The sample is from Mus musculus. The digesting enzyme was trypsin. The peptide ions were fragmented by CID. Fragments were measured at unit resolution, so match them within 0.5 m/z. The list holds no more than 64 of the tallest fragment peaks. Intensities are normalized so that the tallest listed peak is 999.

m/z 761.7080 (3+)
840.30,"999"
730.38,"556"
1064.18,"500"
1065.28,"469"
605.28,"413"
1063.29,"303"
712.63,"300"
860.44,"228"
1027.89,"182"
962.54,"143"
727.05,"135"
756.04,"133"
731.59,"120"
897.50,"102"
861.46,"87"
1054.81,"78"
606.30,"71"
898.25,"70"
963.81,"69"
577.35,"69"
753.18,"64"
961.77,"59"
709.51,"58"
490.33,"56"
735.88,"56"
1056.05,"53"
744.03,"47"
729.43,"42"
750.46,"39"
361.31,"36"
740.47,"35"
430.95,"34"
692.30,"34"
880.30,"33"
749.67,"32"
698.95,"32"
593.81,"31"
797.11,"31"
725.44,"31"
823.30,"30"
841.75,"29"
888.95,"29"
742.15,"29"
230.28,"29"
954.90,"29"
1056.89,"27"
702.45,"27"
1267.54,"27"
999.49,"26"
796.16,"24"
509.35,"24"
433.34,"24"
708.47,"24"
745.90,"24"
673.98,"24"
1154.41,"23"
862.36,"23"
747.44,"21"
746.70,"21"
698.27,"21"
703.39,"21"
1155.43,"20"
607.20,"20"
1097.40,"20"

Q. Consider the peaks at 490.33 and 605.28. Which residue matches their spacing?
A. For a gap of 114.95, the match is aspartate (D), with residue mass 115.03.

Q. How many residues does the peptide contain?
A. Number of residues: 17.

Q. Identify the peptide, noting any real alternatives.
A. [TMT6plex]-MEDSMGGC[Carbamidomethyl]GIRPWGSGK[TMT6plex], probability 0.99

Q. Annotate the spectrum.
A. 361.31 = b1+ | 433.34 = y2+ | 490.33 = b2+ | 593.81 = y9++ | 605.28 = b3+ | 606.30 = b3+ iso1 | 673.98 = y10++ | 692.30 = b4+ | 702.45 = y11++ | 712.63 = b11++ | 756.04 = precursor-H2O+++ | 823.30 = b5+ | 840.30 = y14++ | 860.44 = y6+ | 861.46 = y6+ iso1 | 880.30 = b6+ | 897.50 = y15++ | 1097.40 = b8+ | 1154.41 = b9+ | 1155.43 = b9+ iso1 | 1267.54 = b10+

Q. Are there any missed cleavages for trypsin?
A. No missed cleavages.